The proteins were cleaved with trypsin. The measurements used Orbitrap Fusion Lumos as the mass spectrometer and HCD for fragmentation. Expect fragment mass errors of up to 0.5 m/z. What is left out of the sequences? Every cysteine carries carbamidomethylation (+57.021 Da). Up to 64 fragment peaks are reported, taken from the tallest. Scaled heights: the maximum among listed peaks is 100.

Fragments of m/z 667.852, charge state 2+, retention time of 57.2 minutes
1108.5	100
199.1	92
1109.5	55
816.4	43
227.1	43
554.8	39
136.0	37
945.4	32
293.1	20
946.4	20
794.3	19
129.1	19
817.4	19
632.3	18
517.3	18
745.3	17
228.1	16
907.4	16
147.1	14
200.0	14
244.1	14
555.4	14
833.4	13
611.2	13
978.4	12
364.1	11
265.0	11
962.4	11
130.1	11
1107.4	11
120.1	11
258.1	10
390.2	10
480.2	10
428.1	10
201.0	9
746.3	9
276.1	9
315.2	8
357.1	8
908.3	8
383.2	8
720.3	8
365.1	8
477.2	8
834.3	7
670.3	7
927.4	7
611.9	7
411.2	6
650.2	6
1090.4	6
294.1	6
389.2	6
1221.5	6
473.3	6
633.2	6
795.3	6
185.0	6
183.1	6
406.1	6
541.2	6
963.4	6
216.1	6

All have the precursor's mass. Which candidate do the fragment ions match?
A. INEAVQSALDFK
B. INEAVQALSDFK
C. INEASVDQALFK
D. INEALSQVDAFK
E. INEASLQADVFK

Option: D; peptide: INEALSQVDAFK. Count of matched b and y ions: 11 for A, 11 for B, 12 for C, 15 for D and 12 for E.

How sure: very strong
Annotated peaks: 554.8 y_10^2 | 794.3 y_7 | 129.1 y_1-18 | 907.4 y_8 | 147.1 y_1 | 611.2 b_6-17 or y_11^2 | 978.4 y_9 | 1107.4 y_10 | 120.1 F immonium | 480.2 y_4 | 428.1 b_4 | 276.1 y_2-18 | 357.1 b_3 | 908.3 y_8 iso1 | 411.2 b_4-17 | 1090.4 y_10-17 | 1221.5 y_11 | 795.3 y_7 iso1 | 541.2 b_5